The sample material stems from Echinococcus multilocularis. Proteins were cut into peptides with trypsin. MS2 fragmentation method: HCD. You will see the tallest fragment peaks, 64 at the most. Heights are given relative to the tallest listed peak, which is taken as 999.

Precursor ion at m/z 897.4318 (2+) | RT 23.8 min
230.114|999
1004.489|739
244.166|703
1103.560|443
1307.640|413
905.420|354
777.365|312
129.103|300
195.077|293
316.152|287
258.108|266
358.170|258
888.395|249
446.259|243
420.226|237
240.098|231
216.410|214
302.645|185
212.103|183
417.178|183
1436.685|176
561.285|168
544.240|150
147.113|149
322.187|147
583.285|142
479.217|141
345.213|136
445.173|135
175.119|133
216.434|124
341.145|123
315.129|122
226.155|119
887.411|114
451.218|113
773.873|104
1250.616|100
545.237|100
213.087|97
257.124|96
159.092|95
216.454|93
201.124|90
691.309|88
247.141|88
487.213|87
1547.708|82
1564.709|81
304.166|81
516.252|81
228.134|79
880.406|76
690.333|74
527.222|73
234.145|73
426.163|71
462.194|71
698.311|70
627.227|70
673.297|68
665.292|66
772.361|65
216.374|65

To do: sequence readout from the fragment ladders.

For the precursor at m/z 897.4318 in charge state 2+, the neutral mass is 1792.849 Da.

Here is the y series, read from the C-terminus and starting from water plus a proton (19.018):
y1 147.113: +128.095 = K
y2 244.166: +97.053 = P
y3 345.213: +101.047 = T
y4 446.259: +101.046 = T
y5 561.285: +115.026 = D
y6 690.333: +129.048 = E
y7 777.365: +87.032 = S
y8 905.420: +128.055 = Q
y9 1004.489: +99.069 = V
y10 1103.560: +99.071 = V
y11 1250.616: +147.056 = F
y12 1307.640: +57.024 = G
y13 1436.685: +129.045 = E
From the end of the y ladder to the whole peptide (MH+): 357.17 = a stretch of undetermined residues

We read the b series from the N-terminus, starting from a proton (1.007):
b2 230.114: +229.107 = possibly Q + T
b3 358.170: +128.056 = Q
b4 487.213: +129.043 = E
b5 544.240: +57.027 = G
b6 691.309: +147.069 = F

That gives [gap 229.107]QEGFVVQSEDTTPK; these steps do not settle the rest.

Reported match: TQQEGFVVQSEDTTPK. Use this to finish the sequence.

- TQ: calculated 229.106, observed 229.107
Total: 1792.848 Da calculated, 1792.849 Da from the precursor.

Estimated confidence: 0.99
Ion assignments: 129.103: y1-H2O, 147.113: y1, 212.103: b2-H2O, 213.087: b2-NH3, 226.155: y2-H2O, 228.134: internal VQ, 230.114: b2, 240.098: internal QE-H2O, 244.166: y2, 257.124: internal QQ, 258.108: internal QE, 304.166: internal GFV, 315.129: internal QEG, 341.145: b3-NH3, 345.213: y3, 358.170: b3, 446.259: y4, 487.213: b4, 544.240: b5, 561.285: y5, 673.297: b6-H2O, 690.333: y6, 691.309: b6, 772.361: b7-H2O, 773.873: y14-H2O 2+, 777.365: y7, 887.411: y8-H2O, 888.395: y8-NH3, 905.420: y8, 1004.489: y9, 1103.560: y10, 1250.616: y11, 1307.640: y12, 1436.685: y13, 1547.708: y14-NH3